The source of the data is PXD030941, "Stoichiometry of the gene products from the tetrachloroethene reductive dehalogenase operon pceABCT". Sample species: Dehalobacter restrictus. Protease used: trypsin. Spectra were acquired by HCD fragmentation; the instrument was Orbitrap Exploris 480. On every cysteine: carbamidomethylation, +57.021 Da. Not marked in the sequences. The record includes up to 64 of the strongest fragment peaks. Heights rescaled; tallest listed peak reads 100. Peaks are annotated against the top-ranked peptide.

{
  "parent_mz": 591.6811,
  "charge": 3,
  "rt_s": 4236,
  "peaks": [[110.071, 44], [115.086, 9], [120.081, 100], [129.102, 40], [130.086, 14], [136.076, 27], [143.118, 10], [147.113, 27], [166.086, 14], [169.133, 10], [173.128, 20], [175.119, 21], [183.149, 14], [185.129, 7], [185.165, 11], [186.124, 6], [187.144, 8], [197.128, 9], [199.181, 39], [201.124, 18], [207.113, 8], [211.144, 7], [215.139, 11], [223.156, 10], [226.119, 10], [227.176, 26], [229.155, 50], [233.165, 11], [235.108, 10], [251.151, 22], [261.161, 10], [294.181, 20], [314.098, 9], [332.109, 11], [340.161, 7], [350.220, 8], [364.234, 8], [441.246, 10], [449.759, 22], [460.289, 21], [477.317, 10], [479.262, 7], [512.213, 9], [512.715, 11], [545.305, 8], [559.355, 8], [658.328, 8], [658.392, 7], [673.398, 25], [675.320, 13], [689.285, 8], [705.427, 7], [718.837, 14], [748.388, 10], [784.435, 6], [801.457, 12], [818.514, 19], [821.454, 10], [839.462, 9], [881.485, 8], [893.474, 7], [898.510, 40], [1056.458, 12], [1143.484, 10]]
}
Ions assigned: 175.119 -> y1+ +R, 460.289 -> y4+ +TIA, 559.355 -> y5+ +V, 673.398 -> y6+ +N, 801.457 -> y7+ +Q, 898.510 -> y8+ +P, 449.759 -> y8++, 227.176 -> b2+ +II, 784.435 -> y7-NH3+, 881.485 -> y8-NH3+, 441.246 -> y8-NH3++, 199.181 -> a2+, 340.161 -> internal PQN, 120.081 -> immonium F
Candidate: IILTFSSLPQNVTIAR
Estimated probability: 90%
Next best: -
Share of listed intensity explained: 34%
Protein: Anti-sigma F factor (spoIIAB, A0A857DI73)
Protein's organism: Dehalobacter restrictus
Neutral mass: 1772.021 Da
Order taken from the database: L3-L8, T13-A15